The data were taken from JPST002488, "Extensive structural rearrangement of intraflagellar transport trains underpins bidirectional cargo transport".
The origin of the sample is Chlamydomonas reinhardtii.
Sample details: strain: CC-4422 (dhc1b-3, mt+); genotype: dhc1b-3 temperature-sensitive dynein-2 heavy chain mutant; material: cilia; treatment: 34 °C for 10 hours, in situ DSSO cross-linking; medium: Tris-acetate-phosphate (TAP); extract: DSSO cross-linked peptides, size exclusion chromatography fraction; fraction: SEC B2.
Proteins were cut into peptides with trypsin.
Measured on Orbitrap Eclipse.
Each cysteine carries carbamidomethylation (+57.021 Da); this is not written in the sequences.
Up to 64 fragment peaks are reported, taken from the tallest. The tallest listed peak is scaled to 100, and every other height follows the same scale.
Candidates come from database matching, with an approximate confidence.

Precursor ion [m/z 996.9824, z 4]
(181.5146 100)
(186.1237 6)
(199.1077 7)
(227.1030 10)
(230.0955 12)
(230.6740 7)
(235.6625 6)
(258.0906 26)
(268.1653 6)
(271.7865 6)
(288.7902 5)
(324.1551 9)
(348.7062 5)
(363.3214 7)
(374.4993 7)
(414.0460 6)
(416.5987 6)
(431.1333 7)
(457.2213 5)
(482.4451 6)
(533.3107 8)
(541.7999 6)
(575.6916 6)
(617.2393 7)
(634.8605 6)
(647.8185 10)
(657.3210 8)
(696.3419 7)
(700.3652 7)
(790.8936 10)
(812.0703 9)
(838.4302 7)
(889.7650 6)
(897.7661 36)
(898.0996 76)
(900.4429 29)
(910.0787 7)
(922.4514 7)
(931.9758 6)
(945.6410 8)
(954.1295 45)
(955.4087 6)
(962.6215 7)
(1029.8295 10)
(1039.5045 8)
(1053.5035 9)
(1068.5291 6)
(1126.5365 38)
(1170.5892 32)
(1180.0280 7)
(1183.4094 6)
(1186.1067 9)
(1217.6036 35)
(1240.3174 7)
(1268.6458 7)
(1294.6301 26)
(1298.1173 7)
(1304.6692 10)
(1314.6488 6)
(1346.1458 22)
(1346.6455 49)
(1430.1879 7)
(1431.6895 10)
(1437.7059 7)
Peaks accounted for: y5 at 533.3107, y13 at 1437.7059, y22++ at 1217.6036, y22+++ at 812.0703, y24++ at 1346.1458, y24+++ at 897.7661, y26++ at 1430.1879, b8 at 700.3652, b10 at 900.4429, b12 at 1126.5365, b14 at 1294.6301, b14++ at 647.8185, b15++ at 696.3419, internal PEP at 324.1551, internal PCPFD at 617.2393, y24+++ isotope at 898.0996, y24++ isotope at 1346.6455
Ranked matches: {"SGVGKGDVEAPEPAPCPFDVNPVDLLTM[Oxidation]NEGKDMAALK": "55%"}
Observed mass: 3983.900 Da